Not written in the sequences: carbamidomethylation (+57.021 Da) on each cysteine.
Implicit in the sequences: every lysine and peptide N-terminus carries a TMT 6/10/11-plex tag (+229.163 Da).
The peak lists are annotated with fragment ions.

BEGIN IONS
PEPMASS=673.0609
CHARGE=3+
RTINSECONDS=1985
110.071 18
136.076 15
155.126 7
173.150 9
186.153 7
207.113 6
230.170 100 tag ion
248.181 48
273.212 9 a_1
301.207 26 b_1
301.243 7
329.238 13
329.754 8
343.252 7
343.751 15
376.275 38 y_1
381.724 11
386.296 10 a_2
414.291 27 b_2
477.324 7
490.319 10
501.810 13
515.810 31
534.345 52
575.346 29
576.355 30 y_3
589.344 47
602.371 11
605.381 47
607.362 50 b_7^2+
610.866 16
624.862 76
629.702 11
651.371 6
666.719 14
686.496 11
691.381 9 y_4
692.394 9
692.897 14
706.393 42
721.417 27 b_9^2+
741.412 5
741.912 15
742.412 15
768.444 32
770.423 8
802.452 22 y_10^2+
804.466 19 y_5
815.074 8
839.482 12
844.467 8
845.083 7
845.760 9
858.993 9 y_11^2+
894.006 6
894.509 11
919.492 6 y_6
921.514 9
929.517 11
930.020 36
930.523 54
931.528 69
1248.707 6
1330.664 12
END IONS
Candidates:
1) ALPTKEDIDAEK 99%
Modified residues: only the fixed ones | Precursor mass error: -5.1 ppm | Bonds covered: 7 of 11 | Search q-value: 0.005 | Neutral mass: 2016.161 Da | Termini: one end was not made by the enzyme | Stretches of unproven order: P3-E6, A10-E11

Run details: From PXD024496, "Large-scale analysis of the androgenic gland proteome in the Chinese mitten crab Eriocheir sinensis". The sample was taken from Eriocheir sinensis. The sample: material: androgenic gland. Enzyme used for proteolysis: trypsin. Fragmentation was carried out by HCD, with Q Exactive HF as the instrument.